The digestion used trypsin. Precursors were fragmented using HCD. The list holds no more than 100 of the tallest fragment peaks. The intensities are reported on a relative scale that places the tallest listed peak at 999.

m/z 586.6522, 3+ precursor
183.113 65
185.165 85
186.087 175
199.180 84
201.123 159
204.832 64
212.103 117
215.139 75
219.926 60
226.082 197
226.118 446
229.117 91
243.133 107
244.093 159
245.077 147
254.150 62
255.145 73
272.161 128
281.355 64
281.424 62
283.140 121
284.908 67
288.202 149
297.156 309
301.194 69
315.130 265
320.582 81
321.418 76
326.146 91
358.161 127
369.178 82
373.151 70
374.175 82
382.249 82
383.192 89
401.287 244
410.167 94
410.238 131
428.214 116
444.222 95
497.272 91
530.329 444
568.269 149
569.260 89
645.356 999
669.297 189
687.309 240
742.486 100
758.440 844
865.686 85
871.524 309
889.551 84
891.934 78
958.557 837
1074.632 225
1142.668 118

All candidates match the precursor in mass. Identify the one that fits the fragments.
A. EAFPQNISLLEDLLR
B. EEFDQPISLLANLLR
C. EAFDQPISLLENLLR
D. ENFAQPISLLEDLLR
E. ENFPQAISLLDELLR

Option E, ENFPQAISLLDELLR. A count of matched b and y ions gives 7 for A, 2 for B, 2 for C, 8 for D and 10 for E.

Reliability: 99%
Peak labels: 183.113 int. IS-H2O, 201.123 int. IS, 215.139 int. EL-CO, 226.082 b_2-H2O, 226.118 int. PQ, 229.117 int. LD, 243.133 int. EL, 244.093 b_2, 245.077 int. DE, 254.150 int. AIS-H2O, 272.161 int. AIS, 288.202 y_2, 297.156 int. PQA, 358.161 int. LDE, 373.151 b_3-H2O, 401.287 y_3, 410.238 int. PQAI, 444.222 int. FPQA, 497.272 int. PQAIS, 530.329 y_4, 645.356 y_5, 669.297 b_6-H2O, 687.309 b_6, 758.440 y_6, 871.524 y_7, 958.557 y_8, 1142.668 y_10